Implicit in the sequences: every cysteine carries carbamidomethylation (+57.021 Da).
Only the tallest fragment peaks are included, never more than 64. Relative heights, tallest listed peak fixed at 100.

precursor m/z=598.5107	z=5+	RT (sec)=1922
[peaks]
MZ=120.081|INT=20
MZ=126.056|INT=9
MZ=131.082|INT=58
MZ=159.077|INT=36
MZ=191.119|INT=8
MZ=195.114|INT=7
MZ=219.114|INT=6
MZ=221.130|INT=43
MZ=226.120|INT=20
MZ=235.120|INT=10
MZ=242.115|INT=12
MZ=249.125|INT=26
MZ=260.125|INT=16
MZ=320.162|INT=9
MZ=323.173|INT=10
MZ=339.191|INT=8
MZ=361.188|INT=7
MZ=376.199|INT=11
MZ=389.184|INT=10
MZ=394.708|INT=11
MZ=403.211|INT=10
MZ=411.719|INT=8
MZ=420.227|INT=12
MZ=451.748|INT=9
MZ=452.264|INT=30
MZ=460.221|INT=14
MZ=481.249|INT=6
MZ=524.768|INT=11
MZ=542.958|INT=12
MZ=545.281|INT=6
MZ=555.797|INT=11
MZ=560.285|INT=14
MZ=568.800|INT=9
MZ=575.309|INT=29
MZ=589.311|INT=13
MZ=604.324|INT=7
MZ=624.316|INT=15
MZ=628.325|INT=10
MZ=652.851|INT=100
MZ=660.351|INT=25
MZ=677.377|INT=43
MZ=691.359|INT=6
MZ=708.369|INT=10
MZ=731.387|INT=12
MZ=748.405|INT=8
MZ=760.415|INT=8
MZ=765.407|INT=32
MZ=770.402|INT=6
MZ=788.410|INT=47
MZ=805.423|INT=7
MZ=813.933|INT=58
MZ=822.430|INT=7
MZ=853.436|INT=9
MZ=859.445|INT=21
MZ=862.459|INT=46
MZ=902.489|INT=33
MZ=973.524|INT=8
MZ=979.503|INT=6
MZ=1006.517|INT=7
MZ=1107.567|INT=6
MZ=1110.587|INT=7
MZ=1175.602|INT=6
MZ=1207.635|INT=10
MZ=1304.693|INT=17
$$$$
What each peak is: immonium F at 120.081, a2 at 131.082, b2 at 159.077, int(FA-CO) at 191.119, int(PP) at 195.114, int(FA) at 219.114, int(TF-CO) at 221.130, int(QP) at 226.120, int(PH) at 235.120, b3-H2O at 242.115, int(TF) at 249.125, b3 at 260.125, int(ATF) at 320.162, int(QPP) at 323.173, y6++ at 339.191, b4-H2O at 389.184, y7-NH3++ at 394.708, int(APPH) at 403.211, int(QPPP) at 420.227, y8++ at 451.748, y4 at 452.264, b5-H2O at 460.221, b11-H2O++ at 524.768, y15+++ at 542.958, y10++ at 555.797, b12-H2O++ at 560.285, y16+++ at 575.309, int(PPHTGV) at 589.311, y11++ at 604.324, b13-H2O++ at 624.316, int(PQPPHA) at 628.325, y12++ at 652.851, y6-NH3 at 660.351, y6 at 677.377, y13-NH3++ at 708.369, y14++ at 765.407, y7-NH3 at 788.410, y15++ at 813.933, y16++ at 862.459, y8 at 902.489, y9 at 973.524, y10 at 1110.587, y11 at 1207.635, y12 at 1304.693
Suggested sequence: SATFAPPHTGVAQPPPQPPHAPQPQPHAK
Match confidence: highly likely
Mods: none
Chemical formula: C136H202N40O37
Calculated monoisotopic mass: 2987.5155 Da
Matched intensity: 85%
From protein: Ankyrin repeat domain-containing protein 17 isoform X1 (LOC113496677, A0A7E5VUF2)
Taxon: Trichoplusia ni
Measured neutral mass: 2987.517 Da
Order taken from the database: S1-A2, F4-Q13, P16-Q17, P22-Q23, P24-Q25, P26-K29

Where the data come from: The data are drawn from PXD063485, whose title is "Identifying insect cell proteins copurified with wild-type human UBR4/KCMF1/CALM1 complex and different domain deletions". Sample species: Trichoplusia ni. Conditions of this sample: strain: High Five cells; material: purified recombinant human UBR4/KCMF1/CALM1 complex with copurified insect proteins; extract: HisTrap affinity and size-exclusion purification. Digest: trypsin. Spectra were recorded on Orbitrap Exploris 480 using HCD fragmentation.